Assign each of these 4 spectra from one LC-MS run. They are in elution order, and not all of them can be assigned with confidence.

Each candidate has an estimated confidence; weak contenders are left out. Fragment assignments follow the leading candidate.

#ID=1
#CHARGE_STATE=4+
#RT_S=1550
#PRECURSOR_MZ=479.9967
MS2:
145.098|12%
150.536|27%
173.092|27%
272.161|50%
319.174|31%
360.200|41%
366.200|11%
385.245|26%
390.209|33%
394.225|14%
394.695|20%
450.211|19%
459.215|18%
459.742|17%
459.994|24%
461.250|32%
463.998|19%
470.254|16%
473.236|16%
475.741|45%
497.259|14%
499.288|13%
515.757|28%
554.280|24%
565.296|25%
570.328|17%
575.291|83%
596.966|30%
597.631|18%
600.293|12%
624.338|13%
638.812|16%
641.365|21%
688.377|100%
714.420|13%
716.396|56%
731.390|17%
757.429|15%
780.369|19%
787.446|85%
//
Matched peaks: y_3 at 360.200, y_8-H2O 2+ at 450.211, y_8 2+ at 459.215, p-CH4SO 4+ at 463.998, p-NH3 4+ at 475.741, y_4 at 497.259, y_9 2+ at 515.757, y_5 at 554.280, b_10 2+ at 565.296, y_16 3+ at 596.966, b_6-NH3 at 624.338, y_11 2+ at 638.812, b_6 at 641.365, y_14 2+ at 780.369
Possible identities: {"KTKPADM[Oxidation]VIEAYGHGQR": "99%"}

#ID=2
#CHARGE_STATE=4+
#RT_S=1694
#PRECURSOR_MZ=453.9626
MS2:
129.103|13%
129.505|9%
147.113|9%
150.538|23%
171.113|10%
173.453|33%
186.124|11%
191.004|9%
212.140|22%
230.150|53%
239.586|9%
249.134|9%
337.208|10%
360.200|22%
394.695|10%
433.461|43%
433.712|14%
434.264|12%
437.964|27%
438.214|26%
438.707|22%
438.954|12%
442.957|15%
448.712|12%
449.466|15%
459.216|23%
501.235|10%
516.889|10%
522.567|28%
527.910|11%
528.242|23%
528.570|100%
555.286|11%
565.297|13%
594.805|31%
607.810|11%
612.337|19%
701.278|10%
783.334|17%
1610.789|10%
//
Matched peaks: b_2-H2O at 212.140, b_2 at 230.150, y_4 2+ at 249.134, y_3 at 360.200, y_7 2+ at 394.695, p-CH4SO 4+ at 437.964, p-CH4SO 4+ isotope at 438.214, b_8 2+ at 448.712, p-H2O 4+ at 449.466, y_8 2+ at 459.216, y_14 3+ at 528.570, y_10 2+ at 565.297, b_7 at 783.334
Possible identities: {"TKPADM[Oxidation]VIEAYGHGQR with an aluminium ion in place of three protons (+23.958 Da) (unlocalised)": "40%"}

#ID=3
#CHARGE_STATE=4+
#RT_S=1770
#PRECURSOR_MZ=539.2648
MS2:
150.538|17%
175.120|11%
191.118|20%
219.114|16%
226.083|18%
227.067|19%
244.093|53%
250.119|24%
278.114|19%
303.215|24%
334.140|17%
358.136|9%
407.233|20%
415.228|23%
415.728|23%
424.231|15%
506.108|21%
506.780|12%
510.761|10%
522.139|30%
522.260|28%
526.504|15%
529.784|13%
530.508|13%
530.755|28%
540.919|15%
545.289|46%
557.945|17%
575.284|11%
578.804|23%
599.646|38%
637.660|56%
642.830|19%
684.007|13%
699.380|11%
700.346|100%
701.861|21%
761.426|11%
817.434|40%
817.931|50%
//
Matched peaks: y_1 at 175.120, b_2-H2O at 226.083, b_2-NH3 at 227.067, b_2 at 244.093, y_2 at 303.215, b_3 at 358.136, y_15 3+ at 545.289, y_16 3+ at 599.646, y_17 3+ at 637.660, y_15 2+ at 817.434, y_15 2+ isotope at 817.931
Possible identities: {"DQNYPGAIAIHHPNVAEKR, carrying an aluminium ion in place of three protons (+23.958 Da) at an undetermined site": "40%"}

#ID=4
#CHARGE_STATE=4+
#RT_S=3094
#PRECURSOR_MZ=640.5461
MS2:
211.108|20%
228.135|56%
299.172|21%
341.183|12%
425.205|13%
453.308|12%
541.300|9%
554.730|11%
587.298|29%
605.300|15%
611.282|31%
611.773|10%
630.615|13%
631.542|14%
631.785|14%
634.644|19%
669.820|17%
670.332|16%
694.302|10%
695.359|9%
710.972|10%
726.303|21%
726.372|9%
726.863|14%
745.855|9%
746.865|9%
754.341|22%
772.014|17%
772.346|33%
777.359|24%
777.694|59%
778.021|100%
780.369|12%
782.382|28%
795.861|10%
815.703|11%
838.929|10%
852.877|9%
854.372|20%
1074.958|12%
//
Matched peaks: b_2-NH3 at 211.108, b_2 at 228.135, b_3 at 299.172, y_3 at 425.205, b_5 at 541.300, y_9 2+ at 605.300, y_4 at 611.282, y_15 3+ at 630.615, y_10 2+ at 669.820, y_5 at 726.303, y_11 2+ at 726.372, y_18 3+ at 754.341, y_19 3+ at 778.021, y_12 2+ at 795.861, y_13 2+ at 852.877, y_6 at 854.372
Possible identities: {"VQALEEANNDLENKIQDWYDK, carrying an aluminium ion in place of three protons (+23.958 Da) at an undetermined site": "90%"}

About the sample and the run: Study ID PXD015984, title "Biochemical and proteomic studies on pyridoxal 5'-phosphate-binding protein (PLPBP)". Sample origin: Homo sapiens. Recorded for this sample: treatment: DSSO cross-linking. Digest: trypsin. Acquisition details: instrument Orbitrap Fusion ETD, fragmentation CID.